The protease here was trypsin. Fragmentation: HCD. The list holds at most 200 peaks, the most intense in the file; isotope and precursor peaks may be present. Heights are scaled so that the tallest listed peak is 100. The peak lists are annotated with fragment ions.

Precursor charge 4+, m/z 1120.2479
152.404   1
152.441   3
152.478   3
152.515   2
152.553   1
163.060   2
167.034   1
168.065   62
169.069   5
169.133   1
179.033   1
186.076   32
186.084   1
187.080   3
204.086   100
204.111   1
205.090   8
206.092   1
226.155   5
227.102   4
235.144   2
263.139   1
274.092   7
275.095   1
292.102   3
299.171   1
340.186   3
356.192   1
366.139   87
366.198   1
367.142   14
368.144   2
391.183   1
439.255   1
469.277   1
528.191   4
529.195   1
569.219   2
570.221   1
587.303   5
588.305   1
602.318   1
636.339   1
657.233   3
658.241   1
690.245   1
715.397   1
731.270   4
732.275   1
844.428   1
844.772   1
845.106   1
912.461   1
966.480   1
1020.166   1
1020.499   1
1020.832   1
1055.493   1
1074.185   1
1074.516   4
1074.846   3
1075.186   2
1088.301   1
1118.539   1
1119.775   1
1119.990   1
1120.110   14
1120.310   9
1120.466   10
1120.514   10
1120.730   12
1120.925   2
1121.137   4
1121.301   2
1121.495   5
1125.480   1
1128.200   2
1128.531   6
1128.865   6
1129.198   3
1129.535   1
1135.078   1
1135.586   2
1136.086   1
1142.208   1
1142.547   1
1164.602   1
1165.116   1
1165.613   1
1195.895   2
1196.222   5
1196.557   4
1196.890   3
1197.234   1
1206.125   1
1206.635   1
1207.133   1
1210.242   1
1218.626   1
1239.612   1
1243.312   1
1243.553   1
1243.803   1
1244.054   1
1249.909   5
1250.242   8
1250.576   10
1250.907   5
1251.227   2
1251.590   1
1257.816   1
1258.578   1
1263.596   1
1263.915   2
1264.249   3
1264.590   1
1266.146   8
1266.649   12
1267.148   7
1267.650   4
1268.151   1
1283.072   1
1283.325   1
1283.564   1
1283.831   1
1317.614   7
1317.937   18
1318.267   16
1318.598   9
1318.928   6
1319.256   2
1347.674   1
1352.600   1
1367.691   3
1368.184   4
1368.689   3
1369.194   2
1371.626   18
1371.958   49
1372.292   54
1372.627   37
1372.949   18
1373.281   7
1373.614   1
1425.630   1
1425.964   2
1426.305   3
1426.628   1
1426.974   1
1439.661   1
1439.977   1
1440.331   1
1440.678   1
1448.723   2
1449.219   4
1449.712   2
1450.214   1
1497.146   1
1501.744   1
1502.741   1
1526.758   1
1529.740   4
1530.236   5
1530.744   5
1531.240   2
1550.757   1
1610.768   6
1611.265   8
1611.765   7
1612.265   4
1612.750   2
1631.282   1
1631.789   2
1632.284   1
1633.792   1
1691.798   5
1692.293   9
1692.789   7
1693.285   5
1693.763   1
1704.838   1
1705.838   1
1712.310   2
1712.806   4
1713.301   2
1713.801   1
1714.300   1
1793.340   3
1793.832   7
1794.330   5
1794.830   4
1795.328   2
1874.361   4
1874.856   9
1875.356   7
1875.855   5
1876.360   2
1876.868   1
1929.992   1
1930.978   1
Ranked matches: unknown
Observed mass: 4476.962 Da